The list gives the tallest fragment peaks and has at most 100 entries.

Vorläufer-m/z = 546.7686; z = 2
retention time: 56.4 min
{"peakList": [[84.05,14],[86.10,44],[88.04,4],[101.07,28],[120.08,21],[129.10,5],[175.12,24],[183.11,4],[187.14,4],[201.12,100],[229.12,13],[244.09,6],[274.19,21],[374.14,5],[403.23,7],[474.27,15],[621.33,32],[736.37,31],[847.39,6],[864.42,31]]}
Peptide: DIQDFAEVR (confidence 99%)
PTMs: none; Formula: C47H73N13O17; Theoretical neutral mass: 1091.5247 Da; Precursor error: -1.9 ppm; Matched intensity: 94%; Cleavages seen: 7 of 8; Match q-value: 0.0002; Observed mass: 1091.523 Da; Residues the ladder does not order: D1-I2
Fragment annotation: y1 +R (175.12), y2 +V (274.19), y3 +E (403.23), y4 +A (474.27), y5 +F (621.33), y6 +D (736.37), y7 +Q (864.42), b2 +DI (229.12), a1 (88.04), a2 (201.12), internal QD (244.09), Imm-E-H2O (84.05), Imm-L/I (86.10), Imm-Q (101.07), Imm-F (120.08)

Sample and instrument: Source organism: Microbacterium sp. Sample conditions: strain: HG3. The peptides come from proteins digested with trypsin. The measurements were made on Q Exactive HF.